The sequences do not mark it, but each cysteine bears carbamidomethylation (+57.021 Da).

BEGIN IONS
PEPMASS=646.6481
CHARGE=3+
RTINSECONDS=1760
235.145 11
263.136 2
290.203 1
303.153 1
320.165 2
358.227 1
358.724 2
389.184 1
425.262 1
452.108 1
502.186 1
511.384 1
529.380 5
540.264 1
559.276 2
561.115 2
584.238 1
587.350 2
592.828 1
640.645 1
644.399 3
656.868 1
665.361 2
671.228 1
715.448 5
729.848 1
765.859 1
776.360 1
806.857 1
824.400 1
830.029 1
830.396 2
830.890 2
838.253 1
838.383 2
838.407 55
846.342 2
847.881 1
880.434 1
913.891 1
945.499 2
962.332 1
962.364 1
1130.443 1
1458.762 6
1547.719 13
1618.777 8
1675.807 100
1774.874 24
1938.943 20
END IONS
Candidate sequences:
- YVGCELRDDDADLLRK [99%]
Modified residues: only the fixed ones
Molecular formula: C81H132N24O29S
Theoretical neutral mass: 1936.9313 Da
Precursor error: -4.5 ppm
Cleavages seen: 9 of 15
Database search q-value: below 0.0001
From protein: Ribosomal RNA large subunit methyltransferase J (rlmJ, A0A0H3C6L3)
Organism: Caulobacter vibrioides
Precursor neutral mass: 1936.922 Da
Annotation: 529.38 (y4), 644.40 (y5), 715.45 (y6), 358.23 (y6++), 945.50 (y8), 665.36 (y11++), 1458.76 (y12), 1618.78 (y13), 540.26 (y13+++), 1675.81 (y14), 838.41 (y14++), 559.28 (y14+++), 1774.87 (y15), 263.14 (b2), 320.17 (b3), 235.15 (a2), 640.65 (prec-H2O+++), 502.19 (int(RDDD))

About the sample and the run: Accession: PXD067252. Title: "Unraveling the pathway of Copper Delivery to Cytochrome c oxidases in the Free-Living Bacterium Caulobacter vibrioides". The sample derives from Caulobacter vibrioides NA1000. Sample conditions: strain: NA1000; material: whole cells. Digestion: trypsin. Which instrument? timsTOF Pro.